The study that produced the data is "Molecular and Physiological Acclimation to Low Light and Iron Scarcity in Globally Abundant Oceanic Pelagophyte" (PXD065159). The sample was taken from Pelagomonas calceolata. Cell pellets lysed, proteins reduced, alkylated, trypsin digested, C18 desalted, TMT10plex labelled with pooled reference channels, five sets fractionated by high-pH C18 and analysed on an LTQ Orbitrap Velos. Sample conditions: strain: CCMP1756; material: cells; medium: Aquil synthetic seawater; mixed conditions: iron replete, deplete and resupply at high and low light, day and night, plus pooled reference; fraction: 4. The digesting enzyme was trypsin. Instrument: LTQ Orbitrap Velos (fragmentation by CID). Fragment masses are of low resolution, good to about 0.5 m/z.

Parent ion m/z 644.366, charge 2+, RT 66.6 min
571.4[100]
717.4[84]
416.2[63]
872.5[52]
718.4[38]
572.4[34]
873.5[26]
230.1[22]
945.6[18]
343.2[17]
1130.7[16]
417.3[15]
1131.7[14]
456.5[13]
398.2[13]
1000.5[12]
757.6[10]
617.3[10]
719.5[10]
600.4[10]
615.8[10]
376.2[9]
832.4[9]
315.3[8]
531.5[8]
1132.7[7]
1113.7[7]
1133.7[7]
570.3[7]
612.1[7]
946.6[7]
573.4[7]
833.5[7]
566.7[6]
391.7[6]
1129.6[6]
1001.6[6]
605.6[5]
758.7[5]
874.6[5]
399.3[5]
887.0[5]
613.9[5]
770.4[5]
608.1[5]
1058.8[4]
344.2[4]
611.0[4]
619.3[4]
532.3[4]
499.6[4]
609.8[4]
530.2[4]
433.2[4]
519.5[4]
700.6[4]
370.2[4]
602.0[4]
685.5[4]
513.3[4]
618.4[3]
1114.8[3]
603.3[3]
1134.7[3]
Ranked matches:
* (tmt)-LLDWDQLR (firm, 99%)
Modifications: a TMT 6/10/11-plex tag on the N-terminus; Calculated mass: 1286.7186 Da; Intensity explained: 67%; Bonds covered: 7 of 7; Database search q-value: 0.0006; Protein match: NADP-dependent oxidoreductase domain-containing protein (PECAL_1P31250, A0A8J2WSH8); Residues: 198-205; Precursor neutral mass: 1286.717 Da
Fragment assignments: 315.3 -> a1, 343.2 -> b1, 398.2 -> y3-H2O, 416.2 -> y3, 417.3 -> y3 iso1, 456.5 -> b2, 513.3 -> y4-H2O, 571.4 -> b3, 572.4 -> b3 iso1, 717.4 -> y5, 718.4 -> y5 iso1, 757.6 -> b4, 758.7 -> b4 iso1, 832.4 -> y6, 872.5 -> b5, 873.5 -> b5 iso1, 945.6 -> y7, 946.6 -> y7 iso1, 1000.5 -> b6, 1001.6 -> b6 iso1, 1113.7 -> b7, 1114.8 -> b7 iso1